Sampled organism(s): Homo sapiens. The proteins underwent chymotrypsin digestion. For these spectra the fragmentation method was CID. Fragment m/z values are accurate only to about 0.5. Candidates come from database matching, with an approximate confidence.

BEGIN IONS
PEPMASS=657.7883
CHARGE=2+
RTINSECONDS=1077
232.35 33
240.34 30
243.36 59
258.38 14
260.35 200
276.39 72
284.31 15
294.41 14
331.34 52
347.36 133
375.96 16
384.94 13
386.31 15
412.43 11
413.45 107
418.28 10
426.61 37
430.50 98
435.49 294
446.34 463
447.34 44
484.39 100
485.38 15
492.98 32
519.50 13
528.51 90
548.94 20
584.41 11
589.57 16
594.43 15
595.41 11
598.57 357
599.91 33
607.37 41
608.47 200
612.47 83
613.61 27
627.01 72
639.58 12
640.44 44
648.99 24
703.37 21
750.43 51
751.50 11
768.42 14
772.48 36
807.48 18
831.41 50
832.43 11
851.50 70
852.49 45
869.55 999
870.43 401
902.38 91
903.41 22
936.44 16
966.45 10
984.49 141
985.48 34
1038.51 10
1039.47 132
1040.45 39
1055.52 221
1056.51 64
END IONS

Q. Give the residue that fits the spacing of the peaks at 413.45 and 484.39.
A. gap=70.94; residue=alanine (A); residue mass=71.04

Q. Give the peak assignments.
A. 276.39 -> y2, 413.45 -> y3, 484.39 -> y4, 612.47 -> y5, 772.48 -> y6, 869.55 -> y7, 435.49 -> y7 2+, 984.49 -> y8, 492.98 -> y8 2+, 1055.52 -> y9, 528.51 -> y9 2+, 608.47 -> y10 2+, 260.35 -> b2, 331.34 -> b3, 446.34 -> b4, 703.37 -> b6, 831.41 -> b7, 902.38 -> b8, 1039.47 -> b9, 598.57 -> b10 2+, 851.50 -> y7-H2O, 232.35 -> a2, 648.99 -> parent-H2O 2+, 447.34 -> b4 iso1, 485.38 -> y4 iso1, 613.61 -> y5 iso1, 832.43 -> b7 iso1, 870.43 -> y7 iso1, 903.41 -> b8 iso1, 985.48 -> y8 iso1, 1040.45 -> b9 iso1, 1056.51 -> y9 iso1

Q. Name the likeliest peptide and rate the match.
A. VC[Carbamidomethyl]ADPC[Carbamidomethyl]QAHRT, firm, 99%